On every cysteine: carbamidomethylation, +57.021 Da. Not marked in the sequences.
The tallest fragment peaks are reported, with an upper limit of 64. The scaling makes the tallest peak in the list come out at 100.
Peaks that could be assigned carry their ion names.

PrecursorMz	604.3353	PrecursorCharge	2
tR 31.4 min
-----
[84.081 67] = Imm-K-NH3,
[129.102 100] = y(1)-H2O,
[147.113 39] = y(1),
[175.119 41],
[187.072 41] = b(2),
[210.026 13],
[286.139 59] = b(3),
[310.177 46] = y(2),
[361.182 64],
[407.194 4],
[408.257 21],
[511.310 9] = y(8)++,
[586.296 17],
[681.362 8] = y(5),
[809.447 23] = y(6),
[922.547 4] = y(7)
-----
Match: GEVLKKNEYK
How sure: 99%
Close rivals: none close
Monoisotopic mass: 1206.6608 Da
Mass error: -4.0 ppm
Protein's organism: Pseudomonas putida
Stretches of unproven order: G1-E2, K6-E8

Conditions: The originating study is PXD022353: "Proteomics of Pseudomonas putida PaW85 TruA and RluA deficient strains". The sample is from Pseudomonas putida KT2440. Conditions of this sample: strain: PaW85 (KT2440 isogenic); material: whole cells; genotype: rluA deletion; medium: M9 glucose + casamino acids; time: mid-log phase. The proteins underwent trypsin digestion. Instrument | LTQ Orbitrap XL.